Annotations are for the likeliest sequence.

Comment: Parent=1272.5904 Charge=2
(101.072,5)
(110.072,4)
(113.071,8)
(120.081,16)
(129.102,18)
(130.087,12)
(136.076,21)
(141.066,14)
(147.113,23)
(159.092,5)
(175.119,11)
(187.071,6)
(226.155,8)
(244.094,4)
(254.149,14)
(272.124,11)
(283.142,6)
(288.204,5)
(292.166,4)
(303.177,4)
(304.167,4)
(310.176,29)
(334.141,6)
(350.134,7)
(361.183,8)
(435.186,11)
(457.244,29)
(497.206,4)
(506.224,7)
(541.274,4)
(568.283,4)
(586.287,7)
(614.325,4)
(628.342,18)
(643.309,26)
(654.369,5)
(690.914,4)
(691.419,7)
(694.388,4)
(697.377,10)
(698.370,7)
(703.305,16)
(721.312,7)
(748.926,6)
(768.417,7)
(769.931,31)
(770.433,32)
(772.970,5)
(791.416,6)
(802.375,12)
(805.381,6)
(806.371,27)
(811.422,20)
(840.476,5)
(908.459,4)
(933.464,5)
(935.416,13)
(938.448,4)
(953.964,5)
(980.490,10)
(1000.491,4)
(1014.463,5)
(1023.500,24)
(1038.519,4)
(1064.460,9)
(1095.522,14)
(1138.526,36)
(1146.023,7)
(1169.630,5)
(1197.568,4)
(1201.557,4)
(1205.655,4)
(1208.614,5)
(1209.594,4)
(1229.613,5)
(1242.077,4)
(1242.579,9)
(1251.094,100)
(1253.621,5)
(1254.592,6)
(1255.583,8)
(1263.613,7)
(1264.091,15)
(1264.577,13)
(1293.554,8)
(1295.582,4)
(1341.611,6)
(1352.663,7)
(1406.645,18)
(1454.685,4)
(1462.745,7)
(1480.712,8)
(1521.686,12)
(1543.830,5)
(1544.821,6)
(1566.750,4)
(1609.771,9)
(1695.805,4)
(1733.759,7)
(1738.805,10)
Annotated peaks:
147.113	y1 +K
310.176	y2 +Y
457.244	y3 +F
586.287	y4 +E
643.309	y5 +G
806.371	y6 +Y
935.416	y7 +E
1064.460	y8 +E
1293.554	y10 +TQ
1406.645	y11 +I
1521.686	y12 +D
1733.759	y14 +PD
1146.023	y18++
141.066	b1 +(+43.01)-P
254.149	b2 +I
541.274	b4 +WT
697.377	b5 +R
811.422	b6 +N
1023.500	b8 +PD
1138.526	b9 +D
1352.663	b11 +IT
1480.712	b12 +Q
1609.771	b13 +E
805.381	b13++
1738.805	b14 +E
129.102	y1-H2O
130.087	y1-NH3
292.166	y2-H2O
568.283	y4-H2O
113.071	a1
226.155	a2
187.071	internal-GE
334.141	internal-GEF
350.134	internal-EYG
497.206	internal-YGEF
101.072	immonium Q
120.081	immonium F
136.076	immonium Y
159.092	immonium W
Suggested sequence: (+43.01)-PIWTRNPDDITQEEYGEFYK
Assignment confidence: near certain, 99%
Modifications: carbamylation on the N-terminus
Chemical formula: C115H162N28O38
Theoretical neutral mass: 2543.1605 Da
Matched intensity: 48%
Taxon: Homo sapiens
Measured neutral mass: 2543.166 Da
Order taken from the database: W3-T4, P7-D8

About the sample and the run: This one is from Homo sapiens. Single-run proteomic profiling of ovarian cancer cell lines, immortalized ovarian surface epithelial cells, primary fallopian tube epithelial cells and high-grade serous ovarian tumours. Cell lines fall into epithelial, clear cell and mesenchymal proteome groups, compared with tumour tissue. Conditions of this sample: material: cell line; strain: SNU119. Proteins were cut into peptides with trypsin. The data were collected using HCD fragmentation.